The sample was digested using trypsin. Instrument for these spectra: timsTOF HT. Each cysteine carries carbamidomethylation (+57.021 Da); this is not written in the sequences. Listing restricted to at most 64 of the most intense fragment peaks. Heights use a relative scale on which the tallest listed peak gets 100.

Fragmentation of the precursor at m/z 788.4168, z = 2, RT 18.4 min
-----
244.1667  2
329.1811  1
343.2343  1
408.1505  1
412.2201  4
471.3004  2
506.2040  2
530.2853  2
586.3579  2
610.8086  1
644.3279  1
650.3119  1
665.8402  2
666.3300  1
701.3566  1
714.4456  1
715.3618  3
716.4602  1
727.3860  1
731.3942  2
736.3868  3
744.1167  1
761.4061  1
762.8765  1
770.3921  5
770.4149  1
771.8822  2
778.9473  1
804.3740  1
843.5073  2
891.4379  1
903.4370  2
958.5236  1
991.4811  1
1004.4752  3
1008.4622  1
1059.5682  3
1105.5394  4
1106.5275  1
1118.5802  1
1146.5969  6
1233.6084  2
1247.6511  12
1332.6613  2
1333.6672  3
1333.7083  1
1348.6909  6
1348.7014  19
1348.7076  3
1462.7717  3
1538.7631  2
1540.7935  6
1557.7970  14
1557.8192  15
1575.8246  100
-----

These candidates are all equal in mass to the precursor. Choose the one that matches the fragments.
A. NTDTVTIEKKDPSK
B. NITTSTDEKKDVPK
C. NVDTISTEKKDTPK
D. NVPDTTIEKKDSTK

B
For the b and y ions, the match counts are 2 for A, 17 for B, 4 for C and 2 for D.

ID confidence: 99%
Marked peaks:
244.17 y2
329.18 b3
343.23 y3
412.22 b4-H2O
530.29 y9^2+
586.36 y5
665.84 y12-H2O^2+
666.33 y12-NH3^2+
714.45 y6
715.36 b13^2+
731.39 y13^2+
843.51 y7
958.52 y8
1059.57 y9
1118.58 b10
1146.60 y10
1233.61 b11
1247.65 y11
1332.66 b12
1333.67 b12 M+1
1348.69 y12
1575.82 precursor